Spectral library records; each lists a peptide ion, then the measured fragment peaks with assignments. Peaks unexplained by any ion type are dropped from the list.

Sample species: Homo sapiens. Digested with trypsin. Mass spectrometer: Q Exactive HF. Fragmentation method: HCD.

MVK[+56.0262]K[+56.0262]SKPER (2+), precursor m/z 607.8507
84.08 50 Imm-K-NH3
112.09 14 Imm-R-NH3
175.12 65 y(1)
203.12 70 a(2)
231.12 17 b(2)
401.22 68 y(3)
415.24 31 b(3)
492.80 100 y(7)++
529.31 16 y(4)
542.33 37 y(8)++
616.34 65 y(5)
800.47 66 y(6)
984.59 87 y(7)
P(correct): 90%

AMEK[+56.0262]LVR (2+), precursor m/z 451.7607
72.08 29 Imm-V
86.10 30 Imm-L/I
104.05 15 Imm-M
175.09 95 a(2)
175.12 68 y(1)
203.09 25 b(2)
274.19 24 y(2)
387.27 31 y(3)
416.24 12 y(6)++
571.39 42 y(4)
682.43 12 y(5)-H2O
700.44 100 y(5)
831.48 7 y(6)
P(correct): 90%

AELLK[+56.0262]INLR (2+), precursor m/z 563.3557
86.10 96 Imm-L/I
102.06 15 Imm-E
173.09 46 a(2)
175.12 46 y(1)
201.09 82 b(2)
314.17 34 b(3)
402.25 28 y(3)
515.33 69 y(4)
699.45 100 y(5)
812.54 69 y(6)
925.62 45 y(7)
P(correct): 90%